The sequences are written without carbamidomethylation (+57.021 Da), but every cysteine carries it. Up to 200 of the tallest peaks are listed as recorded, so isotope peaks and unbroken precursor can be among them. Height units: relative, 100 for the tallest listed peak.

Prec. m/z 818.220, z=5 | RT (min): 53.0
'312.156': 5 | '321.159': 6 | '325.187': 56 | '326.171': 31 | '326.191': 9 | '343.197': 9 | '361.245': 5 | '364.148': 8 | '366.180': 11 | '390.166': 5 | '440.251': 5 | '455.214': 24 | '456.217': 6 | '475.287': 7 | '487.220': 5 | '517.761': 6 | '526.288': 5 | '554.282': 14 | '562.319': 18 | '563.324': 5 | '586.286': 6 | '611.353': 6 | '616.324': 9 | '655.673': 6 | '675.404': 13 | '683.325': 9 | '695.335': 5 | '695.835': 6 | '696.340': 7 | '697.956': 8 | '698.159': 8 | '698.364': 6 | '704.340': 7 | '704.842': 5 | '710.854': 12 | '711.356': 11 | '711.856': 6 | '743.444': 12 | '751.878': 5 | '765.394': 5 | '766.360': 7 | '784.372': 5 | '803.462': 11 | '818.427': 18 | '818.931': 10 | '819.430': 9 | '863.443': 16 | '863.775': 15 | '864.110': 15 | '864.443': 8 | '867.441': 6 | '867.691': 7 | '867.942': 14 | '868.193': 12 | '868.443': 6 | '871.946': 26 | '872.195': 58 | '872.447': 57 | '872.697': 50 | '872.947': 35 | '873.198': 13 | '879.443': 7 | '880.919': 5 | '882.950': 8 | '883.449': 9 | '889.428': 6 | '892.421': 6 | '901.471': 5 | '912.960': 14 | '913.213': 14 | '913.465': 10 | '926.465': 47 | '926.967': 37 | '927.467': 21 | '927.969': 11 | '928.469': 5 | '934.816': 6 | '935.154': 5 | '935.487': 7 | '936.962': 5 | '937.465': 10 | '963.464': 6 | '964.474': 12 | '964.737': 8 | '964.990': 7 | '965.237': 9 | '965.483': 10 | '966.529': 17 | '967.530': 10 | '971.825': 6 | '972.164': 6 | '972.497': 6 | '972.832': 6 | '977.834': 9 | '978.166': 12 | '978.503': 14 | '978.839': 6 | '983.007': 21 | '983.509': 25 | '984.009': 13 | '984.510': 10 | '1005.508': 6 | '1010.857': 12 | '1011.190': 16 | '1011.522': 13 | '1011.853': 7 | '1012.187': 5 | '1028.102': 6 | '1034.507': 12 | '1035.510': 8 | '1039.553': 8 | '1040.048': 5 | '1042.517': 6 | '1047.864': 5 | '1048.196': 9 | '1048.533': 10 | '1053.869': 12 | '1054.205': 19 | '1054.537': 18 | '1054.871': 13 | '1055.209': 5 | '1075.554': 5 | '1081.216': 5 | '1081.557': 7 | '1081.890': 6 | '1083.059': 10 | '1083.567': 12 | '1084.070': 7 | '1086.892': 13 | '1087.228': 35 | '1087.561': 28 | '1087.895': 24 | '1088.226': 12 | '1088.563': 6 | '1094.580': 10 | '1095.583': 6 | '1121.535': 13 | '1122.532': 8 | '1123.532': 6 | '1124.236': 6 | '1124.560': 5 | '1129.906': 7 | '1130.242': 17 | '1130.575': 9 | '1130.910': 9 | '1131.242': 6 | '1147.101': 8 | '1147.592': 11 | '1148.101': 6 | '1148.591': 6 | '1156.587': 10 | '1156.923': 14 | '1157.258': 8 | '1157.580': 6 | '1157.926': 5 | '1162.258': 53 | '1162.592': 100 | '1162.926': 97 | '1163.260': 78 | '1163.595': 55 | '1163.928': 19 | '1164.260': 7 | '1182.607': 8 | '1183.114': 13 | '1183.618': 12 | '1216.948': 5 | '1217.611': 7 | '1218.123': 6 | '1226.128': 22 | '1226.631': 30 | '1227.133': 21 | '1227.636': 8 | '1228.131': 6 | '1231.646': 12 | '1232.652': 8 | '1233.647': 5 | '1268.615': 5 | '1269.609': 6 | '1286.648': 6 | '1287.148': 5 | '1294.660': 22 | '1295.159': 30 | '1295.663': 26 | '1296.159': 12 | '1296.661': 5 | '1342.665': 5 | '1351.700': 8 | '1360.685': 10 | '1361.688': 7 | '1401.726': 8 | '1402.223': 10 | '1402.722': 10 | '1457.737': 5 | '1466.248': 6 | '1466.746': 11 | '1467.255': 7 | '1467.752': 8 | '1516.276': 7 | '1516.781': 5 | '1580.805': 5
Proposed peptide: ITQPYPEVEVETIHSAQSLISEFKEHQYQLSNITK - almost certain, 99%
Modifications: none | Chemical formula: C183H284N46O60 | Theoretical neutral mass: 4086.0586 Da | Backbone bonds with an ion: 27 of 34 | Protein: Exported amidase (VSAL_I1243, B6EJY1) | Residues: 35-69 | Protein's organism: Aliivibrio salmonicida | Order not shown by the fragments: I1-Q3, T12-I13, E22-K24, I33-K35
Identified fragments: 1162.592 = y30^3 isotope, 1162.926 = y30^3 2nd isotope, 1163.260 = y30^3 3rd isotope, 325.187 = b3-H2O, 1162.258 = y30^3, 926.465 = y15^2, 926.967 = y15^2 isotope, 1087.228 = y28^3 isotope, 326.171 = b3-NH3, 1295.159 = y22^2 isotope, 1226.631 = y21^2 isotope, 1087.561 = y28^3 2nd isotope, 1295.663 = y22^2 2nd isotope, 983.509 = y16^2 isotope, 1087.895 = y28^3 3rd isotope, 455.214 = int. PEVE, 1294.660 = y22^2, 1226.128 = y21^2, 927.467 = y15^2 2nd isotope, 1227.133 = y21^2 2nd isotope, 983.007 = y16^2, 1054.205 = y27^3 isotope, 1054.537 = y27^3 2nd isotope, 562.319 = y5, 1130.242 = y29^3 isotope, 966.529 = y8, 1011.190 = y26^3 isotope, 863.443 = y22^3, 863.775 = y22^3 isotope, 864.110 = y22^3 2nd isotope, 978.503 = y25^3 2nd isotope, 554.282 = int. PEVEV, 1011.522 = y26^3 2nd isotope, 1183.114 = y20^2 isotope, 1086.892 = y28^3, 675.404 = y6, 984.009 = y16^2 2nd isotope, 1054.871 = y27^3 3rd isotope, 1296.159 = y22^2 3rd isotope, 1083.567 = y18^2 isotope, 1183.618 = y20^2 2nd isotope, 978.166 = y25^3 isotope, 1053.869 = y27^3, 1231.646 = y10, 1010.857 = y26^3, 1147.592 = y19^2 isotope, 927.969 = y15^2 3rd isotope, 1466.746 = y25^2 isotope, 803.462 = y7, 1402.223 = y24^2 isotope, 1402.722 = y24^2 2nd isotope, 967.530 = y8 isotope, 1094.580 = y9, 1360.685 = y11, 1156.587 = b10, 984.510 = y16^2 3rd isotope, 1083.059 = y18^2, 1130.575 = y29^3 2nd isotope, 326.191 = b3-H2O isotope, 977.834 = y25^3, 616.324 = y10^2, 683.325 = int. PEVEVE, 343.197 = b3, 1130.910 = y29^3 3rd isotope, 883.449 = y14^2 isotope, 864.443 = y22^3 3rd isotope, 1182.607 = y20^2, 1401.726 = y24^2, 1232.652 = y10 isotope, 1147.101 = y19^2, 364.148 = int. SEF, 1467.752 = y25^2 3rd isotope, 1039.553 = y17^2, 1227.636 = y21^2 3rd isotope, 882.950 = y14^2, 935.487 = y24^3 2nd isotope, 1011.853 = y26^3 3rd isotope, 475.287 = y4, 1129.906 = y29^3, 1361.688 = y11 isotope, 1217.611 = b22-H2O^2, 1467.255 = y25^2 2nd isotope, 1084.070 = y18^2 2nd isotope, 456.217 = int. PEVE isotope, 1466.248 = y25^2, 1157.580 = b10 isotope, 978.839 = y25^3 3rd isotope, 1095.583 = y9 isotope, 655.673 = y16^3, 934.816 = y24^3, 1148.101 = y19^2 2nd isotope, 889.428 = b16-NH3^2, 1218.123 = b22-H2O^2 isotope, 1269.609 = b11-NH3 isotope, 586.286 = b5-NH3, 440.251 = b4, 1457.737 = y25-NH3^2, 361.245 = y3, 1268.615 = b11-NH3, 935.154 = y24^3 isotope, 1233.647 = y10 2nd isotope, 487.220 = int. PYPE, 390.166 = int. YPE, 563.324 = y5 isotope, 1040.048 = y17^2 isotope, 1342.665 = y11-H2O

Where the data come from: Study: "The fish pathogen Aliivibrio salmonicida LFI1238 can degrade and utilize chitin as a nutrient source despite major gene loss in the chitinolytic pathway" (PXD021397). Organism of origin: Aliivibrio salmonicida LFI1238. The study tests whether the fish pathogen Aliivibrio salmonicida LFI1238 can degrade and use chitin despite gene decay in its chitinolytic pathway. Proteomics was done on cultures grown on beta-chitin as the sole carbon source, split into supernatant, cell pellet and substrate-bound fractions, to detect the chitinase and lytic polysaccharide monooxygenases. The protease here was trypsin. Acquisition details: instrument Q Exactive, fragmentation HCD.